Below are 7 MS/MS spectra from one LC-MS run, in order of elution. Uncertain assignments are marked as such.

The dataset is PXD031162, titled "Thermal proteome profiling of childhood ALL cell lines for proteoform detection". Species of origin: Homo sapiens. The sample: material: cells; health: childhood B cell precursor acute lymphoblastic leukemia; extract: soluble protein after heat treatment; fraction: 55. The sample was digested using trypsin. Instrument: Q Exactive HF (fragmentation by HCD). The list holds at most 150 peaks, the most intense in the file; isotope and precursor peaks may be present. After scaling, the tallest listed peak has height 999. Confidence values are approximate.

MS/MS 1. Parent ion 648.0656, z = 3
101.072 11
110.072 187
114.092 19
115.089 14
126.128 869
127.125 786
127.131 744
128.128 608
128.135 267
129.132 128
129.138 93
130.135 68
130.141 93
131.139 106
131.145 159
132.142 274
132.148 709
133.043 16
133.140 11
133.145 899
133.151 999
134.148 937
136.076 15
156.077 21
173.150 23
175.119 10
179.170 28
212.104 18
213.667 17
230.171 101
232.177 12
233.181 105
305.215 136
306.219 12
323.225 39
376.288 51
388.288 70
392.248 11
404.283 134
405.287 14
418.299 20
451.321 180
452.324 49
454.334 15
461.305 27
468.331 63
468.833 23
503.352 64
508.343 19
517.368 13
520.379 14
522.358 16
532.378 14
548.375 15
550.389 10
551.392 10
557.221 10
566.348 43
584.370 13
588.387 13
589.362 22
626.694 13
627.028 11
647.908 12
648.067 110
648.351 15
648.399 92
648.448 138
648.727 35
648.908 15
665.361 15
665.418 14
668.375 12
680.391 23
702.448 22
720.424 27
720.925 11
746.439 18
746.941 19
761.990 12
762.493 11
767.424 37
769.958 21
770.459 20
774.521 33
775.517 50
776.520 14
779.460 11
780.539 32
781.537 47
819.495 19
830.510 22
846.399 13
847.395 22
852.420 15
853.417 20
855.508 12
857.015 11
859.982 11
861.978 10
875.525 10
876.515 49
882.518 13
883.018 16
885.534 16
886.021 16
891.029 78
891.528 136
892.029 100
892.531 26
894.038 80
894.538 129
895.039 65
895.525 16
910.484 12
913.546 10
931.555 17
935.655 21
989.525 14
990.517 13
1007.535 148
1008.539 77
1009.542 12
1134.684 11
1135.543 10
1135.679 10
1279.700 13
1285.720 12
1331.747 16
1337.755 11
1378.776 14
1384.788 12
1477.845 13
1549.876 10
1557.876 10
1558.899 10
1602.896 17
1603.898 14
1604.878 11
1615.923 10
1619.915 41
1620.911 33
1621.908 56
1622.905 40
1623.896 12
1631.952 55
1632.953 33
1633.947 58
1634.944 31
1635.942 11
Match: (tmtpro)-VVK(tmtpro)PE(me)SNDK(tmtpro) (confidence 90%)
Calculated mass: 1941.1717 Da; Protein's organism: Homo sapiens
Fragment ions: [(451.32, "y(1)"), (566.35, "y(2)"), (680.39, "y(3)"), (767.42, "y(4)"), (910.48, "y(5)"), (1007.54, "y(6)"), (720.42, "y(7) 2+"), (769.96, "y(8) 2+"), (404.28, "b(1)"), (503.35, "b(2)"), (935.66, "b(3)"), (468.33, "b(3) 2+"), (588.39, "b(5) 2+"), (746.44, "b(8) 2+"), (989.53, "y(6)-H2O"), (508.34, "b(4)-NH3 2+"), (376.29, "a(1)"), (648.07, "prec 3+"), (557.22, "internal-PE(me)SND"), (305.22, "intact tag"), (126.13, "reporter"), (127.13, "reporter"), (127.13, "reporter"), (128.13, "reporter"), (128.14, "reporter"), (129.13, "reporter"), (129.14, "reporter"), (130.14, "reporter"), (130.14, "reporter"), (131.14, "reporter"), (131.15, "reporter"), (132.14, "reporter"), (132.15, "reporter"), (133.14, "reporter"), (133.15, "reporter"), (133.15, "reporter"), (134.15, "reporter"), (306.22, "intact tag isotope"), (405.29, "b(1) isotope"), (452.32, "y(1) isotope"), (468.83, "b(3) 2+ isotope"), (648.40, "prec 3+ isotope"), (648.73, "prec 3+ 2nd isotope"), (720.93, "y(7) 2+ isotope"), (746.94, "b(8) 2+ isotope"), (770.46, "y(8) 2+ isotope"), (1008.54, "y(6) isotope"), (1009.54, "y(6) 2nd isotope")]

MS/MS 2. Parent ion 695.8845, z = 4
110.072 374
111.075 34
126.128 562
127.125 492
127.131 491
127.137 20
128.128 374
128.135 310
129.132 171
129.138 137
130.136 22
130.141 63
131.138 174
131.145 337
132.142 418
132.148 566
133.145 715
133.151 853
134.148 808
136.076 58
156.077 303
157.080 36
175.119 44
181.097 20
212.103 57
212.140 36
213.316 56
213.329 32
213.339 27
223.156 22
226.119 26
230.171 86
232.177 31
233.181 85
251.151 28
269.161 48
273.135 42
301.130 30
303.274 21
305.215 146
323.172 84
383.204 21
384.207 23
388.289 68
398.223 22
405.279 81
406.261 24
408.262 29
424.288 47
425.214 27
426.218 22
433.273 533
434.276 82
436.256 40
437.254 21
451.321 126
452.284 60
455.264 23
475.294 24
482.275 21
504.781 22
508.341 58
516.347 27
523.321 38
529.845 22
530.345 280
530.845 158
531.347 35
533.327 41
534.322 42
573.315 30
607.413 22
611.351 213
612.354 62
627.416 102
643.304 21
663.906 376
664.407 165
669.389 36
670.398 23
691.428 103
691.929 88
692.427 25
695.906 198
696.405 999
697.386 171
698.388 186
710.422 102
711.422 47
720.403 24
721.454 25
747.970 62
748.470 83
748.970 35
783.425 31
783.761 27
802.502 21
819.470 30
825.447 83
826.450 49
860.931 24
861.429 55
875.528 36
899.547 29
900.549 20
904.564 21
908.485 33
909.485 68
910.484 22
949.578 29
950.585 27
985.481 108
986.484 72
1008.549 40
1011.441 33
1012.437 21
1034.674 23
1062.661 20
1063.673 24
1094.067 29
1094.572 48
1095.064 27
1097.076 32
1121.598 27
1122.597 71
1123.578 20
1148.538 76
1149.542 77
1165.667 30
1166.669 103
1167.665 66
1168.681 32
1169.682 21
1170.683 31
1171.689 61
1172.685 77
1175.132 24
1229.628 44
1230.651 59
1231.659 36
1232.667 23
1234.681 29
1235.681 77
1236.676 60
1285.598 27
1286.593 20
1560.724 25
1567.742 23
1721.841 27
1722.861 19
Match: (tmtpro)-QPPK(tmtpro)PPQIHYC(cam)DVC(cam)K(tmtpro) selected as M+1 (confidence 90%)
Calculated mass: 2778.5131 Da; Protein's organism: Homo sapiens
Fragment ions: [(451.32, "y(1)"), (611.35, "y(2)"), (710.42, "y(3)"), (825.45, "y(4)"), (985.48, "y(5)"), (1148.54, "y(6)"), (1285.60, "y(7)"), (643.30, "y(7) 2+"), (860.93, "y(11) 2+"), (433.27, "b(1)"), (530.35, "b(4) 2+"), (691.43, "b(7) 2+"), (747.97, "b(8) 2+"), (405.28, "a(1)"), (323.17, "internal-PPQ"), (436.26, "internal-PPQI"), (573.32, "internal-PPQIH"), (627.42, "internal-PPK(tmtpro)"), (949.58, "internal-PPK(tmtpro)PPQ"), (110.07, "immonium H"), (136.08, "immonium Y"), (305.22, "intact tag"), (126.13, "reporter"), (127.13, "reporter"), (127.13, "reporter"), (127.14, "reporter"), (128.13, "reporter"), (128.14, "reporter"), (129.13, "reporter"), (129.14, "reporter"), (130.14, "reporter"), (130.14, "reporter"), (131.14, "reporter"), (131.15, "reporter"), (132.14, "reporter"), (132.15, "reporter"), (133.15, "reporter"), (133.15, "reporter"), (134.15, "reporter"), (111.08, "immonium H isotope"), (434.28, "b(1) isotope"), (530.85, "b(4) 2+ isotope"), (531.35, "b(4) 2+ 2nd isotope"), (612.35, "y(2) isotope"), (691.93, "b(7) 2+ isotope"), (692.43, "b(7) 2+ 2nd isotope"), (711.42, "y(3) isotope"), (748.47, "b(8) 2+ isotope"), (748.97, "b(8) 2+ 2nd isotope"), (826.45, "y(4) isotope"), (861.43, "y(11) 2+ isotope"), (950.59, "internal-PPK(tmtpro)PPQ isotope"), (986.48, "y(5) isotope"), (1149.54, "y(6) isotope"), (1286.59, "y(7) isotope")]

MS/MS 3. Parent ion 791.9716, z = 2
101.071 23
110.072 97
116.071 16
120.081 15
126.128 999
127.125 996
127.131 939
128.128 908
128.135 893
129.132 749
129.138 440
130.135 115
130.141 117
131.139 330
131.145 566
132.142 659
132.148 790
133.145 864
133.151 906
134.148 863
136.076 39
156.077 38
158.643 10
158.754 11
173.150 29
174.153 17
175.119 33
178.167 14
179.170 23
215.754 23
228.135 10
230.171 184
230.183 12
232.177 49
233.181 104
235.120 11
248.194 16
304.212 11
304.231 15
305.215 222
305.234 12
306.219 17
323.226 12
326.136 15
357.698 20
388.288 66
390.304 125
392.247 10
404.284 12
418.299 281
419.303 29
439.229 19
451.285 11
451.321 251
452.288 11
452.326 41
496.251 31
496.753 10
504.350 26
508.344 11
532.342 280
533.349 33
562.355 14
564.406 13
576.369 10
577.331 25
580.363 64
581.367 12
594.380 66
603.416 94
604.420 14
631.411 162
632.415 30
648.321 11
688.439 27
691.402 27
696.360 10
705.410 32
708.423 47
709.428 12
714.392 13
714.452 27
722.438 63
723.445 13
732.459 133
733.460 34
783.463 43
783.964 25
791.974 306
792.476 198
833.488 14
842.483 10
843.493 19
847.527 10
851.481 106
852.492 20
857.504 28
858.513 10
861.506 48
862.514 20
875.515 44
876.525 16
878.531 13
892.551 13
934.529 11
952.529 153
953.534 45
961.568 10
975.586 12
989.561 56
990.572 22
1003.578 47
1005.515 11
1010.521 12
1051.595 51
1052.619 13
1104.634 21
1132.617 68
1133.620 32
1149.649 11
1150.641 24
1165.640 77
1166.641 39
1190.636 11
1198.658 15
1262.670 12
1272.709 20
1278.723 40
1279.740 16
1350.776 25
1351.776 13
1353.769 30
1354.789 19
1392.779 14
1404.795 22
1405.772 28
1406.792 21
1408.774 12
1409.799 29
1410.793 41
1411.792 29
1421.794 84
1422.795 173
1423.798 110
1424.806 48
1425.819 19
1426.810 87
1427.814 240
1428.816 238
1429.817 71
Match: (tmtpro)-LNVTEQE(me)K(tmtpro) (confidence 55%); or (tmtpro)-LNVTE(me)QEK(tmtpro) (confidence 30%)
Protein's organism: Homo sapiens
Fragment ions, assuming the first: [(451.32, "y(1)"), (594.38, "y(2)"), (722.44, "y(3)"), (851.48, "y(4)"), (952.53, "y(5)"), (1051.60, "y(6)"), (1165.64, "y(7)"), (418.30, "b(1)"), (532.34, "b(2)"), (631.41, "b(3)"), (732.46, "b(4)"), (861.51, "b(5)"), (989.56, "b(6)"), (1132.62, "b(7)"), (576.37, "y(2)-H2O"), (705.41, "y(3)-NH3"), (714.45, "b(4)-H2O"), (843.49, "b(5)-H2O"), (390.30, "a(1)"), (504.35, "a(2)"), (603.42, "a(3)"), (961.57, "a(6)"), (783.46, "prec-NH3 2+"), (791.97, "prec 2+"), (101.07, "immonium Q"), (305.22, "intact tag"), (126.13, "reporter"), (127.13, "reporter"), (127.13, "reporter"), (128.13, "reporter"), (128.14, "reporter"), (129.13, "reporter"), (129.14, "reporter"), (130.14, "reporter"), (130.14, "reporter"), (131.14, "reporter"), (131.15, "reporter"), (132.14, "reporter"), (132.15, "reporter"), (133.15, "reporter"), (133.15, "reporter"), (134.15, "reporter"), (306.22, "intact tag isotope"), (419.30, "b(1) isotope"), (452.33, "y(1) isotope"), (533.35, "b(2) isotope"), (604.42, "a(3) isotope"), (632.42, "b(3) isotope"), (723.45, "y(3) isotope"), (733.46, "b(4) isotope"), (783.96, "prec-NH3 2+ isotope"), (792.48, "prec 2+ isotope"), (852.49, "y(4) isotope"), (862.51, "b(5) isotope"), (953.53, "y(5) isotope"), (990.57, "b(6) isotope"), (1133.62, "b(7) isotope"), (1166.64, "y(7) isotope")]

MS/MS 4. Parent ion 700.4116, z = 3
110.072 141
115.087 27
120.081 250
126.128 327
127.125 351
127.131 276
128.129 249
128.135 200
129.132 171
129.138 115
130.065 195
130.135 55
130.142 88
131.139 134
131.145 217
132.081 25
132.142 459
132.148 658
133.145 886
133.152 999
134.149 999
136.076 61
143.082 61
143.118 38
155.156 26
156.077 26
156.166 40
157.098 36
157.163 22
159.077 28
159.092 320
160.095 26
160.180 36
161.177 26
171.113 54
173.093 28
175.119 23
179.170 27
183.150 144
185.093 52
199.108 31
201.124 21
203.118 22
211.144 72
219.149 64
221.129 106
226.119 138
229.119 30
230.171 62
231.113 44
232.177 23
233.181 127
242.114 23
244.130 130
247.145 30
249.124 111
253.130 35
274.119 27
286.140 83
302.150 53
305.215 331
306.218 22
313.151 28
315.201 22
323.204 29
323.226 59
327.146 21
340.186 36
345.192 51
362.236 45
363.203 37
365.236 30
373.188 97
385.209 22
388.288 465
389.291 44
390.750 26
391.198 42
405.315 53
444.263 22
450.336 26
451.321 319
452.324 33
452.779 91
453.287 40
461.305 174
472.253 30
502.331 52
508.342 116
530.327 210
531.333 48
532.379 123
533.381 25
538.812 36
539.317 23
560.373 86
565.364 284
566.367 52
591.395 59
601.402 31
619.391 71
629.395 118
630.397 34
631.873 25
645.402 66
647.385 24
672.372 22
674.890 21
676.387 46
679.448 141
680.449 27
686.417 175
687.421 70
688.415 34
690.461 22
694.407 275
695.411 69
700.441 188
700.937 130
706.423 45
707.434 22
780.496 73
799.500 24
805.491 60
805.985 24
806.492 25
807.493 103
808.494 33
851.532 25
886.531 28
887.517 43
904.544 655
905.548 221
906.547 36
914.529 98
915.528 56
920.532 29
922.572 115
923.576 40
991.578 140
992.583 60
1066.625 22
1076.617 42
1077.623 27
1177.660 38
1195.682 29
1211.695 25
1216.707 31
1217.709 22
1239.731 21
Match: AATFVK(tmtpro)WSPLENK(tmtpro) (confidence 99%)
Calculated mass: 2098.2072 Da; Protein's organism: Homo sapiens
Fragment ions: [(451.32, "y(1)"), (565.36, "y(2)"), (694.41, "y(3)"), (807.49, "y(4)"), (904.54, "y(5)"), (452.78, "y(5) 2+"), (991.58, "y(6)"), (1177.66, "y(7)"), (805.49, "y(8) 2+"), (143.08, "b(2)"), (244.13, "b(3)"), (391.20, "b(4)"), (922.57, "b(6)"), (1195.68, "b(8)"), (886.53, "y(5)-H2O"), (887.52, "y(5)-NH3"), (444.26, "y(5)-NH3 2+"), (226.12, "b(3)-H2O"), (373.19, "b(4)-H2O"), (472.25, "b(5)-H2O"), (115.09, "a(2)"), (363.20, "a(4)"), (157.10, "internal-SP-CO"), (173.09, "internal-AT"), (183.15, "internal-PL-CO"), (185.09, "internal-SP"), (211.14, "internal-PL"), (219.15, "internal-FV-CO"), (221.13, "internal-TF-CO"), (231.11, "internal-TF-H2O"), (247.15, "internal-FV"), (249.12, "internal-TF"), (274.12, "internal-WS"), (340.19, "internal-PLE"), (532.38, "internal-VK(tmtpro)"), (591.40, "internal-K(tmtpro)W-CO"), (619.39, "internal-K(tmtpro)W"), (679.45, "internal-FVK(tmtpro)"), (688.42, "internal-K(tmtpro)WS-H2O"), (706.42, "internal-K(tmtpro)WS"), (780.50, "internal-TFVK(tmtpro)"), (120.08, "immonium F"), (159.09, "immonium W"), (305.22, "intact tag"), (126.13, "reporter"), (127.13, "reporter"), (127.13, "reporter"), (128.13, "reporter"), (128.14, "reporter"), (129.13, "reporter"), (129.14, "reporter"), (130.14, "reporter"), (130.14, "reporter"), (131.14, "reporter"), (131.15, "reporter"), (132.14, "reporter"), (132.15, "reporter"), (133.15, "reporter"), (133.15, "reporter"), (134.15, "reporter"), (160.10, "immonium W isotope"), (306.22, "intact tag isotope"), (452.32, "y(1) isotope"), (533.38, "internal-VK(tmtpro) isotope"), (566.37, "y(2) isotope"), (680.45, "internal-FVK(tmtpro) isotope"), (695.41, "y(3) isotope"), (805.99, "y(8) 2+ isotope"), (806.49, "y(8) 2+ 2nd isotope"), (808.49, "y(4) isotope"), (905.55, "y(5) isotope"), (906.55, "y(5) 2nd isotope"), (923.58, "b(6) isotope"), (992.58, "y(6) isotope")]

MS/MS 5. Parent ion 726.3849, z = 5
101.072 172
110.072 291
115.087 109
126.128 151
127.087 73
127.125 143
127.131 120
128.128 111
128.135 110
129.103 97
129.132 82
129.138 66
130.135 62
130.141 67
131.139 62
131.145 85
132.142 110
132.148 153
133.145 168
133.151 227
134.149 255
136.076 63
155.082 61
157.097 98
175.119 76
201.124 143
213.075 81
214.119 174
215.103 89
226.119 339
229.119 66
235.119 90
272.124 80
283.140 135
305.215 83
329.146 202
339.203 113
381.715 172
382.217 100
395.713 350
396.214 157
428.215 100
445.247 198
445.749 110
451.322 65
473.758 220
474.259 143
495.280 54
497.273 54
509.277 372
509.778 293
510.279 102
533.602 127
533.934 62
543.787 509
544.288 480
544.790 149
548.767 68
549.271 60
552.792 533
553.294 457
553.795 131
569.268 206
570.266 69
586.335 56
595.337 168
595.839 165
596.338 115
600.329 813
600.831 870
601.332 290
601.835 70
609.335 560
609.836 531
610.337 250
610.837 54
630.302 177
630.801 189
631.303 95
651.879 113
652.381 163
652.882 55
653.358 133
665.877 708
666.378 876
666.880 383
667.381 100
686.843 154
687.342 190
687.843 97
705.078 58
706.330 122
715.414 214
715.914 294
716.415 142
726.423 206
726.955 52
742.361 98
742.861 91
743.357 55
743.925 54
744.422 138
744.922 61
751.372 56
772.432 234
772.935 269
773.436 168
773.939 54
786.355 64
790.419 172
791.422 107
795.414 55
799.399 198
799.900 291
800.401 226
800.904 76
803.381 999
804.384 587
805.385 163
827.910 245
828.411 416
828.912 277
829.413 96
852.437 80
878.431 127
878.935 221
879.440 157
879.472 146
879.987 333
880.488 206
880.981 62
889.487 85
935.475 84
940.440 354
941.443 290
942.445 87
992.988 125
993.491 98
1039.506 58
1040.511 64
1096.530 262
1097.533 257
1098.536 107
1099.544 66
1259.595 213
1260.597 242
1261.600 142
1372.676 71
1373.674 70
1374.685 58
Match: (tmtpro)-YQGHVGASLIVGGVDLTGPQLYGVHPHGSYSR selected as M+2 (confidence 98%)
Calculated mass: 3624.8762 Da; Protein's organism: Homo sapiens
Fragment ions: [(175.12, "y(1)"), (569.27, "y(5)"), (706.33, "y(6)"), (803.38, "y(7)"), (940.44, "y(8)"), (1039.51, "y(9)"), (1096.53, "y(10)"), (548.77, "y(10) 2+"), (1259.60, "y(11)"), (630.30, "y(11) 2+"), (1372.68, "y(12)"), (686.84, "y(12) 2+"), (799.40, "y(14) 2+"), (827.91, "y(15) 2+"), (878.43, "y(16) 2+"), (653.36, "b(3)"), (790.42, "b(4)"), (395.71, "b(4) 2+"), (889.49, "b(5)"), (445.25, "b(5) 2+"), (473.76, "b(6) 2+"), (509.28, "b(7) 2+"), (552.79, "b(8) 2+"), (609.34, "b(9) 2+"), (665.88, "b(10) 2+"), (715.41, "b(11) 2+"), (743.93, "b(12) 2+"), (772.43, "b(13) 2+"), (786.36, "y(7)-NH3"), (742.36, "y(13)-NH3 2+"), (543.79, "b(8)-H2O 2+"), (600.33, "b(9)-H2O 2+"), (127.09, "internal-GP-CO"), (129.10, "internal-VG-CO"), (155.08, "internal-GP"), (157.10, "internal-VG"), (201.12, "internal-SL"), (214.12, "internal-VGG"), (215.10, "internal-VD"), (226.12, "internal-PQ"), (229.12, "internal-DL"), (235.12, "internal-HP"), (272.12, "internal-GVD"), (283.14, "internal-GPQ"), (329.15, "internal-GGVD"), (339.20, "internal-PQL"), (101.07, "immonium Q"), (110.07, "immonium H"), (136.08, "immonium Y"), (305.22, "intact tag"), (126.13, "reporter"), (127.13, "reporter"), (127.13, "reporter"), (128.13, "reporter"), (128.14, "reporter"), (129.13, "reporter"), (129.14, "reporter"), (130.14, "reporter"), (130.14, "reporter"), (131.14, "reporter"), (131.15, "reporter"), (132.14, "reporter"), (132.15, "reporter"), (133.15, "reporter"), (133.15, "reporter"), (134.15, "reporter"), (396.21, "b(4) 2+ isotope"), (445.75, "b(5) 2+ isotope"), (474.26, "b(6) 2+ isotope"), (509.78, "b(7) 2+ isotope"), (510.28, "b(7) 2+ 2nd isotope"), (544.29, "b(8)-H2O 2+ isotope"), (544.79, "b(8)-H2O 2+ 2nd isotope"), (549.27, "y(10) 2+ isotope"), (553.29, "b(8) 2+ isotope"), (553.80, "b(8) 2+ 2nd isotope"), (600.83, "b(9)-H2O 2+ isotope"), (601.33, "b(9)-H2O 2+ 2nd isotope"), (601.84, "b(9)-H2O 2+ 3rd isotope"), (609.84, "b(9) 2+ isotope"), (610.34, "b(9) 2+ 2nd isotope"), (610.84, "b(9) 2+ 3rd isotope"), (630.80, "y(11) 2+ isotope"), (631.30, "y(11) 2+ 2nd isotope"), (666.38, "b(10) 2+ isotope"), (666.88, "b(10) 2+ 2nd isotope"), (667.38, "b(10) 2+ 3rd isotope"), (687.34, "y(12) 2+ isotope"), (687.84, "y(12) 2+ 2nd isotope"), (715.91, "b(11) 2+ isotope"), (716.42, "b(11) 2+ 2nd isotope"), (742.86, "y(13)-NH3 2+ isotope"), (743.36, "y(13)-NH3 2+ 2nd isotope"), (744.42, "b(12) 2+ isotope"), (744.92, "b(12) 2+ 2nd isotope"), (772.94, "b(13) 2+ isotope"), (773.44, "b(13) 2+ 2nd isotope"), (773.94, "b(13) 2+ 3rd isotope"), (791.42, "b(4) isotope"), (799.90, "y(14) 2+ isotope"), (800.40, "y(14) 2+ 2nd isotope"), (800.90, "y(14) 2+ 3rd isotope"), (804.38, "y(7) isotope"), (805.39, "y(7) 2nd isotope"), (828.41, "y(15) 2+ isotope"), (828.91, "y(15) 2+ 2nd isotope"), (829.41, "y(15) 2+ 3rd isotope"), (878.94, "y(16) 2+ isotope"), (879.44, "y(16) 2+ 2nd isotope"), (941.44, "y(8) isotope"), (942.45, "y(8) 2nd isotope"), (1040.51, "y(9) isotope"), (1097.53, "y(10) isotope"), (1098.54, "y(10) 2nd isotope"), (1099.54, "y(10) 3rd isotope"), (1260.60, "y(11) isotope"), (1261.60, "y(11) 2nd isotope"), (1373.67, "y(12) isotope"), (1374.69, "y(12) 2nd isotope")]

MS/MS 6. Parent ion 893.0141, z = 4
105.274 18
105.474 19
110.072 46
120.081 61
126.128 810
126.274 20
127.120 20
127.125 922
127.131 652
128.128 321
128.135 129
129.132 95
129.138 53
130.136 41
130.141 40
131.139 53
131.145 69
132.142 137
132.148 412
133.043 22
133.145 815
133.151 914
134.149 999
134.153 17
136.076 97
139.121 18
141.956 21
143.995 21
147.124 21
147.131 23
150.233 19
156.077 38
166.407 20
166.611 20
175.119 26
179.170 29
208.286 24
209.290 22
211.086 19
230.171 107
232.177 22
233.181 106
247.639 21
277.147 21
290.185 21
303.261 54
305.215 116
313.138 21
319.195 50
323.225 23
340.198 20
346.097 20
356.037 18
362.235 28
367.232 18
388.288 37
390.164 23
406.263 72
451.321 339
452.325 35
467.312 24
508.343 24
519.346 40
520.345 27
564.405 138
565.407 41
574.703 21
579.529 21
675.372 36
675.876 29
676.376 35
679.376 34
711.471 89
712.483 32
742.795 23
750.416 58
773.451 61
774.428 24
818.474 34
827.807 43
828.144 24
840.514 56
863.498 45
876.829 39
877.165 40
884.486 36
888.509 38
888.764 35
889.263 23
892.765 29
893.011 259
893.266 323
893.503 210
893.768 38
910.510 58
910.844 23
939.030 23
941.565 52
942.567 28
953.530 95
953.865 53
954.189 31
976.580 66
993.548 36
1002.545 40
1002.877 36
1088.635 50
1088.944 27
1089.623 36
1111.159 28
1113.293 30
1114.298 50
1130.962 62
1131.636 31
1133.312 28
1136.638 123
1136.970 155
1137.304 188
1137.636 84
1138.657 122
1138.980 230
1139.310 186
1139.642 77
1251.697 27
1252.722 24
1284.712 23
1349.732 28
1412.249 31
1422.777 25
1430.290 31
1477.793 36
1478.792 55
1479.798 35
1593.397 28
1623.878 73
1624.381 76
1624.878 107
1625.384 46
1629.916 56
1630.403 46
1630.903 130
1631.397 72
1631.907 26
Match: (tmtpro)-TIC(cam)ALIC(cam)GRPIVK(tmtpro)PEYFTEFLK(tmtpro) selected as M+1 (confidence 99%)
Calculated mass: 3567.0179 Da; Protein's organism: Homo sapiens
Fragment ions: [(451.32, "y(1)"), (564.41, "y(2)"), (711.47, "y(3)"), (840.51, "y(4)"), (941.57, "y(5)"), (1088.64, "y(6)"), (1251.70, "y(7)"), (1477.79, "y(9)"), (406.26, "b(1)"), (519.35, "b(2)"), (679.38, "b(3)"), (750.42, "b(4)"), (863.50, "b(5)"), (976.58, "b(6)"), (1349.73, "b(9)"), (675.37, "b(9) 2+"), (888.51, "prec-NH3 4+"), (892.77, "prec 4+"), (390.16, "internal-PEY"), (120.08, "immonium F"), (133.04, "immonium C(cam)"), (136.08, "immonium Y"), (305.22, "intact tag"), (126.13, "reporter"), (127.12, "reporter"), (127.13, "reporter"), (127.13, "reporter"), (128.13, "reporter"), (128.14, "reporter"), (129.13, "reporter"), (129.14, "reporter"), (130.14, "reporter"), (130.14, "reporter"), (131.14, "reporter"), (131.15, "reporter"), (132.14, "reporter"), (132.15, "reporter"), (133.15, "reporter"), (133.15, "reporter"), (134.15, "reporter"), (134.15, "reporter"), (452.33, "y(1) isotope"), (520.35, "b(2) isotope"), (565.41, "y(2) isotope"), (675.88, "b(9) 2+ isotope"), (676.38, "b(9) 2+ 2nd isotope"), (888.76, "prec-NH3 4+ isotope"), (893.01, "prec 4+ isotope"), (893.27, "prec 4+ 2nd isotope"), (942.57, "y(5) isotope"), (1478.79, "y(9) isotope"), (1479.80, "y(9) 2nd isotope")]

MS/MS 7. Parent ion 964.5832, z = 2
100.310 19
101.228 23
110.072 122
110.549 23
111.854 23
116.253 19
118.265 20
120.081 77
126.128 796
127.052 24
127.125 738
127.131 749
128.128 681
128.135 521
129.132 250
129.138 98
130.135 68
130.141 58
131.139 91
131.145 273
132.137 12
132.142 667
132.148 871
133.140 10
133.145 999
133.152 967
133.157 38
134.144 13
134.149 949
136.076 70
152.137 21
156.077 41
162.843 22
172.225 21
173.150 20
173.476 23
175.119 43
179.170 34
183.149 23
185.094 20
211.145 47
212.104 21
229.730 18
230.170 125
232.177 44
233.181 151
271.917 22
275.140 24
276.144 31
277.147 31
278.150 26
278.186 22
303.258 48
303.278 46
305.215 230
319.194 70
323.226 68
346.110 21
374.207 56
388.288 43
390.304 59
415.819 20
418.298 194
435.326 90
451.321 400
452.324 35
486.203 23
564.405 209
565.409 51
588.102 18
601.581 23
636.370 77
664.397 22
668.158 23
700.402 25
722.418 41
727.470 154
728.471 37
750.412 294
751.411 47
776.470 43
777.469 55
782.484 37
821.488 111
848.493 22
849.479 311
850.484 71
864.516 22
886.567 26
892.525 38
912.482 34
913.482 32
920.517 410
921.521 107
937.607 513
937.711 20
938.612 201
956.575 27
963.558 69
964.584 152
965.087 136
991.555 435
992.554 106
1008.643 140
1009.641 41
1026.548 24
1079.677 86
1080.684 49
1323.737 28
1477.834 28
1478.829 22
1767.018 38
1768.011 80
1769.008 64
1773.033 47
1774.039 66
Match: (tmtpro)-LW(diox)NVAAPLYLK(tmtpro) (confidence 90%)
Calculated mass: 1927.1428 Da; Protein's organism: Homo sapiens
Fragment ions: [(451.32, "y(1)"), (564.41, "y(2)"), (727.47, "y(3)"), (937.61, "y(5)"), (1008.64, "y(6)"), (1079.68, "y(7)"), (418.30, "b(1)"), (636.37, "b(2)"), (750.41, "b(3)"), (849.48, "b(4)"), (920.52, "b(5)"), (991.56, "b(6)"), (1477.83, "b(10)"), (390.30, "a(1)"), (722.42, "a(3)"), (821.49, "a(4)"), (892.53, "a(5)"), (963.56, "a(6)"), (964.58, "prec 2+"), (183.15, "internal-PL-CO"), (211.15, "internal-PL"), (374.21, "internal-PLY"), (136.08, "immonium Y"), (305.22, "intact tag"), (126.13, "reporter"), (127.13, "reporter"), (127.13, "reporter"), (128.13, "reporter"), (128.14, "reporter"), (129.13, "reporter"), (129.14, "reporter"), (130.14, "reporter"), (130.14, "reporter"), (131.14, "reporter"), (131.15, "reporter"), (132.14, "reporter"), (132.14, "reporter"), (132.15, "reporter"), (133.14, "reporter"), (133.15, "reporter"), (133.15, "reporter"), (133.16, "reporter"), (134.14, "reporter"), (134.15, "reporter"), (452.32, "y(1) isotope"), (565.41, "y(2) isotope"), (728.47, "y(3) isotope"), (751.41, "b(3) isotope"), (850.48, "b(4) isotope"), (921.52, "b(5) isotope"), (938.61, "y(5) isotope"), (965.09, "prec 2+ isotope"), (992.55, "b(6) isotope"), (1009.64, "y(6) isotope"), (1080.68, "y(7) isotope"), (1478.83, "b(10) isotope")]